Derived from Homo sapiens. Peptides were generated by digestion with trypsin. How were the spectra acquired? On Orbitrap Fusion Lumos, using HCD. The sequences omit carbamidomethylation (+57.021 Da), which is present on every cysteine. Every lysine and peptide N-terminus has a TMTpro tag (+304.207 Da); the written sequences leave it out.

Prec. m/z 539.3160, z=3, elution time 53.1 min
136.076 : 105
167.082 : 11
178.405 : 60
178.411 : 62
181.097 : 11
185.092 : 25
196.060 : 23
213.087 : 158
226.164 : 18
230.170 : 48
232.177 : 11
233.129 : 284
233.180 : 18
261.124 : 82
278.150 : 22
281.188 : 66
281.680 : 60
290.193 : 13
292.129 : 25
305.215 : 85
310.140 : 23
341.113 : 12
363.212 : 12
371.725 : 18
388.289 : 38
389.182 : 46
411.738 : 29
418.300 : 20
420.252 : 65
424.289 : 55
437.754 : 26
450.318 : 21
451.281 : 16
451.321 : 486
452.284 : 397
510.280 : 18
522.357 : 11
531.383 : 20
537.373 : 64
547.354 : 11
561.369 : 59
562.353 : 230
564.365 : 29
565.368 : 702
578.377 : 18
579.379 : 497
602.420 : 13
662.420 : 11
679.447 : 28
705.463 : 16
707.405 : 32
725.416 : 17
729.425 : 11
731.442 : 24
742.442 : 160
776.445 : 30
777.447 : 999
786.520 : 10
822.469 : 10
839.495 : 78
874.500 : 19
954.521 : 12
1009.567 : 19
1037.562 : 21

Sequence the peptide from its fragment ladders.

The precursor ion at m/z 539.3160 carries charge 3+, so its neutral mass is 1614.926 Da.

The y-ion series, read from the C-terminus, with a start of 19.018 (water plus a proton):
y1 451.321: +432.303 = K(+304.21)
y2 579.379: +128.058 = Q
y3 742.442: +163.063 = Y
y4 839.495: +97.053 = P
y5 954.521: +115.026 = D
What remains between the final y ion and the whole peptide (MH+)? 661.41 = a gap that this step does not resolve

Beginning at a proton (1.007), read the b ions from the N-terminus:
b1 452.284: +451.277 = F with the terminal +304.21
b2 565.368: +113.084 = L/I
b3 662.420: +97.052 = P
b4 777.447: +115.027 = D
b5 874.500: +97.053 = P
b6 1037.562: +163.062 = Y
End of the b ladder to MH+ - H2O: 560.36 = a gap (could be K(+304.21) + Q, in either order)

The spectrum is assigned to FLPDPYQK, calculated mass 1614.927 Da. Note that the steps do not separate L from I.

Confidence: 99%
Explained peaks: immonium Y = 136.076; int. PD-CO = 185.092; int. PD = 213.087; y1++ = 226.164; int. PY-CO = 233.129; int. PY = 261.124; y2-NH3++ = 281.680; y2++ = 290.193; int. YQ = 292.129; intact tag = 305.215; int. PDP = 310.140; y3-NH3++ = 363.212; y3++ = 371.725; int. PYQ = 389.182; y4-NH3++ = 411.738; y4++ = 420.252; a1 = 424.289; y1 = 451.321; b1 = 452.284; a2 = 537.373; b2-H2O = 547.354; y2-H2O = 561.369; y2-NH3 = 562.353; b2 = 565.368; y2 = 579.379; b3 = 662.420; y3-NH3 = 725.416; y3 = 742.442; b4 = 777.447; y4-NH3 = 822.469; y4 = 839.495; b5 = 874.500; y5 = 954.521; a6 = 1009.567; b6 = 1037.562